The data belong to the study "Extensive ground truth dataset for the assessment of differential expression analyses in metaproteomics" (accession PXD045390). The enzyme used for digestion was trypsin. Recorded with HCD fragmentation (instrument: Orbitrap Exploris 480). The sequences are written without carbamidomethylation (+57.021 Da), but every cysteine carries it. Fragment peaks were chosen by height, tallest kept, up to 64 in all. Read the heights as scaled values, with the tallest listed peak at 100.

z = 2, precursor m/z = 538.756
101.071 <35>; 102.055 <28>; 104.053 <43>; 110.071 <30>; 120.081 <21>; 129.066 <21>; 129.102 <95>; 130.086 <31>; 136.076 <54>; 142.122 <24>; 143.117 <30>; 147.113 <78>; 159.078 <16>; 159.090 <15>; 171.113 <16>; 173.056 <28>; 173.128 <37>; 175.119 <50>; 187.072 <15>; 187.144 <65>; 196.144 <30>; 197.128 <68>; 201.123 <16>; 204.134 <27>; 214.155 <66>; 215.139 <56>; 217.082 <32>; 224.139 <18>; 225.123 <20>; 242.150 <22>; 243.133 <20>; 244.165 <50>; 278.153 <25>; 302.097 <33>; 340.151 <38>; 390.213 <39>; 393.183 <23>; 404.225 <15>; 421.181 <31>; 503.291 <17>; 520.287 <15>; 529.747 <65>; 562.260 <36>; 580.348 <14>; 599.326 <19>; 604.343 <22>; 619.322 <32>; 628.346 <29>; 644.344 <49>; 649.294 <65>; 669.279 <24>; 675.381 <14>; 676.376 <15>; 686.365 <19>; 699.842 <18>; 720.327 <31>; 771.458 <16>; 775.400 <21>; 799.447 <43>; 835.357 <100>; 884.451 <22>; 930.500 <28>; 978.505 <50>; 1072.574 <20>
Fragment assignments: 147.113: y1, 204.134: y2, 390.213: y3, 562.260: y5, 649.294: y6, 720.327: y7, 835.357: y8, 242.150: b2, 129.102: y1-H2O, 130.086: y1-NH3, 224.139: b2-H2O, 225.123: b2-NH3, 340.151: b3-NH3, 669.279: b7-H2O, 101.071: a1, 214.155: a2, 529.747: precursor-H2O^2, 159.090: immonium W
Sequence: QIDASGDWGK (99%)
PTMs: none
Calculated monoisotopic mass: 1075.4934 Da
Backbone bonds with an ion: 7 of 9
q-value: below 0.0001
Residues the ladder does not order: Q1-I2, G6-D7
Probable second peptide in the scan: IEVAKPASAAATVTQR, 3+, precursor 538.30. Ions: 175.119: y1, 243.133: b2, 404.225: y3, 503.291: y4, 604.343: y5, 675.381: y6, 1072.574: y11